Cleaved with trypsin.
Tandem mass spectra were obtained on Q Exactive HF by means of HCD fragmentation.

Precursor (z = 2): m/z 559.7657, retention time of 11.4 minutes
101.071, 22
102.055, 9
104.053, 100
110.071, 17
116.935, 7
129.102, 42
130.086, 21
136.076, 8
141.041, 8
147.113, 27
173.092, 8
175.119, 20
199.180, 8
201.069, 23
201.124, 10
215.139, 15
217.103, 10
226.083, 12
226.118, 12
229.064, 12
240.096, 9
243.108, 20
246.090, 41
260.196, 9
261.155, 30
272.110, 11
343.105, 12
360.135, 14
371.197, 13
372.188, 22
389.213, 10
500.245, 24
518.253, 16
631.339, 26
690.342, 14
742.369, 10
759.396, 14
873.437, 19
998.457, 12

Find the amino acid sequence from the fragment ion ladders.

The 2+ precursor at m/z 559.7657 corresponds to a neutral mass of 1117.517 Da.

Series: y; read from: C-terminus; start: water plus a proton (19.018):
y1 147.113: +128.095 = K
y2 261.155: +114.042 = N
y3 389.213: +128.058 = Q
y4 518.253: +129.040 = E
y5 631.339: +113.086 = L/I
y6 759.396: +128.057 = Q
y7 873.437: +114.041 = N
Whole peptide (MH+) minus the last y ion: 245.09 = maybe M + N; order not shown

For the b series, read from the N-terminus and start from a proton (1.007):
b2 246.090: +245.083 = maybe M + N; order not shown
b3 360.135: +114.045 = N

Combined: <gap 245.083>NQLEQNK. These steps give only the mass of each gap. L is written for L/I.

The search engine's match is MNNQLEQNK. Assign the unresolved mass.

Gap 245.083 -> MN (245.083)
The whole peptide comes to 1117.519 Da, against 1117.517 measured.

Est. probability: 99%
Peak labels: immonium M at 104.053 | y1-H2O at 129.102 | b2 at 246.090 | y2 at 261.155 | y1 at 147.113 | y5 at 631.339 | y4-H2O at 500.245 | immonium Q at 101.071 | y3-NH3 at 372.188 | y1-NH3 at 130.086 | NQ internal at 243.108 | y7 at 873.437 | y4 at 518.253 | y6 at 759.396 | b3 at 360.135 | y6-H2O^2+ at 371.197 | b2-NH3 at 229.064 | b3-NH3 at 343.105 | y6-NH3 at 742.369 | y3 at 389.213 | immonium E at 102.055